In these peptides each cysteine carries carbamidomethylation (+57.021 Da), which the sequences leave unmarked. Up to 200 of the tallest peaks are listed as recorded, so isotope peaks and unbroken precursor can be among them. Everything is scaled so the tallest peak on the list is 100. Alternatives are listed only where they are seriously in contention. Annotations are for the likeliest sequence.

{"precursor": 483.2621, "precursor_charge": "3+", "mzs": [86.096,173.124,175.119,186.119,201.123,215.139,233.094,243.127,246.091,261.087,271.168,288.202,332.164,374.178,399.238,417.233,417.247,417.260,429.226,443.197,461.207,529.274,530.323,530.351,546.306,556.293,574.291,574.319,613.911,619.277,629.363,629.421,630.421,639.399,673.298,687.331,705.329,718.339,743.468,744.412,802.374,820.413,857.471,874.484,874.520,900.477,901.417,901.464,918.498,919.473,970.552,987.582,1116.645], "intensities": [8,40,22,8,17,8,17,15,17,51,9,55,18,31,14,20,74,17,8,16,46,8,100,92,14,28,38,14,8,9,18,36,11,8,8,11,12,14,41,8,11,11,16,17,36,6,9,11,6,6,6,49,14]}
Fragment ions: {"530.32": "y4", "417.25": "y3", "288.20": "y2", "461.21": "b4", "574.29": "b5", "175.12": "y1", "332.16": "b3", "246.09": "int. MN", "201.12": "b2", "874.48": "y7", "443.20": "b4-H2O", "399.24": "y3-H2O", "705.33": "b6", "687.33": "b6-H2O", "901.42": "b8-NH3", "86.10": "immonium L/I", "429.23": "y7-NH3^2", "970.55": "y8-NH3"}
Interpretation: SIMELMNVLELR (almost certain, 99%)
PTMs: none | Calculated monoisotopic mass: 1446.7575 Da | Error: +4.8 ppm | Explained intensity: 41% | Bonds covered: 9 of 11 | Observed mass: 1446.764 Da | Stretches of unproven order: S1-I2, N7-V8

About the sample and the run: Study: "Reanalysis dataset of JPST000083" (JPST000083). organism=Homo sapiens. Recorded for this sample: strain: 414C2 induced pluripotent stem cell line; material: cells. Digestion of the proteins employed trypsin. Measurements were performed with TripleTOF 5600 as the instrument.